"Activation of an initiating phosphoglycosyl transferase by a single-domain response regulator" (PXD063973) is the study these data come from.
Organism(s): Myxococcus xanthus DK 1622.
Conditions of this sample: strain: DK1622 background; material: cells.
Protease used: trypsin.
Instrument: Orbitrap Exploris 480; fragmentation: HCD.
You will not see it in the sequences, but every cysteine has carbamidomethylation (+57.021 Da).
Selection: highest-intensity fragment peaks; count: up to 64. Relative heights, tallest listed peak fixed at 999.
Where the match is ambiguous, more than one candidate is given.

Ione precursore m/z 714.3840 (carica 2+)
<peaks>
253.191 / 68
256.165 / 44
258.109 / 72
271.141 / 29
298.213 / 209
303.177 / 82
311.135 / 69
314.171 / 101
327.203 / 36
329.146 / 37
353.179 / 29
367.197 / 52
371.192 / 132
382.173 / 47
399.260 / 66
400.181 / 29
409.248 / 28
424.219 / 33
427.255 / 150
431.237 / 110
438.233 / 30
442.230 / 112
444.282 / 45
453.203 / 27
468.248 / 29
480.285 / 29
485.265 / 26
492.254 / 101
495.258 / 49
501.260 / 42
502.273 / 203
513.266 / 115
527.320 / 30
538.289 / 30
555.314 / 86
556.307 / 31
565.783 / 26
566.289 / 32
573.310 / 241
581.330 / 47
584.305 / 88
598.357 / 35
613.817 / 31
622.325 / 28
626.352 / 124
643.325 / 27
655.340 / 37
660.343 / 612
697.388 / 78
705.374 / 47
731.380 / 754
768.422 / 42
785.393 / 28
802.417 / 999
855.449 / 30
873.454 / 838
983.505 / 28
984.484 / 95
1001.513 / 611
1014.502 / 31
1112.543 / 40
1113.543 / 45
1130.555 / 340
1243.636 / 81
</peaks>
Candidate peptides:
* LALEQAAASAAQQR (prob. 99%)
Molecular formula: C59H102N20O21; Share of listed intensity explained: 88%; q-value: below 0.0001; Organism: Myxococcus xanthus; Precursor neutral mass: 1426.753 Da
Peak assignments:
<peaks>
253.191 / 68 (unknown)
256.165 / 44 (unknown)
258.109 / 72 (internal-EQ)
271.141 / 29 (internal-QAA)
298.213 / 209 (b3)
303.177 / 82 (y2)
311.135 / 69 (internal-EQA-H2O)
314.171 / 101 (internal-ALE)
327.203 / 36 (unknown)
329.146 / 37 (internal-EQA)
353.179 / 29 (internal-LEQ-H2O)
367.197 / 52 (unknown)
371.192 / 132 (internal-LEQ)
382.173 / 47 (unknown)
399.260 / 66 (a4)
400.181 / 29 (internal-EQAA)
409.248 / 28 (b4-H2O)
424.219 / 33 (unknown)
427.255 / 150 (b4)
431.237 / 110 (y3)
438.233 / 30 (unknown)
442.230 / 112 (internal-ALEQ)
444.282 / 45 (unknown)
453.203 / 27 (unknown)
468.248 / 29 (unknown)
480.285 / 29 (unknown)
485.265 / 26 (unknown)
492.254 / 101 (y10-H2O++)
495.258 / 49 (unknown)
501.260 / 42 (y10++)
502.273 / 203 (y4)
513.266 / 115 (unknown)
527.320 / 30 (a5)
538.289 / 30 (b5-NH3)
555.314 / 86 (b5)
556.307 / 31 (unknown)
565.783 / 26 (y11++)
566.289 / 32 (y11++ 13C)
573.310 / 241 (y5)
581.330 / 47 (unknown)
584.305 / 88 (unknown)
598.357 / 35 (a6)
613.817 / 31 (unknown)
622.325 / 28 (y12++)
626.352 / 124 (b6)
643.325 / 27 (unknown)
655.340 / 37 (unknown)
660.343 / 612 (y6)
697.388 / 78 (b7)
705.374 / 47 (p-H2O++)
731.380 / 754 (y7)
768.422 / 42 (b8)
785.393 / 28 (y8-NH3)
802.417 / 999 (y8)
855.449 / 30 (unknown)
873.454 / 838 (y9)
983.505 / 28 (y10-H2O)
984.484 / 95 (y10-NH3)
1001.513 / 611 (y10)
1014.502 / 31 (unknown)
1112.543 / 40 (y11-H2O)
1113.543 / 45 (y11-H2O 13C)
1130.555 / 340 (y11)
1243.636 / 81 (y12)
</peaks>